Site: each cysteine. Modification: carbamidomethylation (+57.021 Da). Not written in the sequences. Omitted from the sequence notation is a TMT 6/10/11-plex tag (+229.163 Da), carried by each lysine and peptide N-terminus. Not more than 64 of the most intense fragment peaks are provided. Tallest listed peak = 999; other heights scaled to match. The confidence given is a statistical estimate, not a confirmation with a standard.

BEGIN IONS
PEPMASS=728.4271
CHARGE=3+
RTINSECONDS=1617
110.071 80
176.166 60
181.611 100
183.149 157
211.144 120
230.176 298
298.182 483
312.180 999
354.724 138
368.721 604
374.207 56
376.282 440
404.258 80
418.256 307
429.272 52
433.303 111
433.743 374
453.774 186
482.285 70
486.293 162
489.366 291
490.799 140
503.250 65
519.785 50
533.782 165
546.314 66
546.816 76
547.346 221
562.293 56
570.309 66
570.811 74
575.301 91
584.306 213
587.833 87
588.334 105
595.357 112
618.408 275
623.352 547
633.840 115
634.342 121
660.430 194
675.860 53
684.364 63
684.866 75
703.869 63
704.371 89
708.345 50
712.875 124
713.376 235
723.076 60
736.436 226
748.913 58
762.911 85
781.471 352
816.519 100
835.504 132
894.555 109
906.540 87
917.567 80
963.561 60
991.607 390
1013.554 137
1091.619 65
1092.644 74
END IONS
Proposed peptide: AQGHIVAGQTPLYEIK (prob. 99%)
Elemental formula: C94[13C]8H165N23[15N]2O27
Share of listed intensity explained: 59%
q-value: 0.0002
Protein: PTS system N-acetylglucosamine-specific EIICBA component (nagE, P09323)
Residues: 632-647
Protein's organism: Escherichia coli
Precursor neutral mass: 2182.259 Da
Assignments:
* 376.282 = y1 +K
* 489.366 = y2 +I
* 618.408 = y3 +E
* 781.471 = y4 +Y
* 894.555 = y5 +L
* 991.607 = y6 +P
* 1092.644 = y7 +T
* 429.272 = b2 +AQ
* 486.293 = b3 +G
* 623.352 = b4 +H
* 312.180 = b4 2+
* 736.436 = b5 +I
* 368.721 = b5 2+
* 835.504 = b6 +V
* 418.256 = b6 2+
* 906.540 = b7 +A
* 453.774 = b7 2+
* 963.561 = b8 +G
* 482.285 = b8 2+
* 1091.619 = b9 +Q
* 546.314 = b9 2+
* 587.833 = b10-H2O 2+
* 588.334 = b10-NH3 2+
* 595.357 = a4
* 183.149 = internal PL-CO
* 211.144 = internal PL
* 374.207 = internal PLY
* 503.250 = internal PLYE
* 110.071 = imm. H
* 546.816 = b9 2+ isotope

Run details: Sample species: Escherichia coli. Conditions of this sample: strain: DH5-alpha; material: cell lysate digest; medium: LB broth. Protease for the digest: trypsin. Tandem mass spectra were obtained on Orbitrap Fusion by means of HCD fragmentation.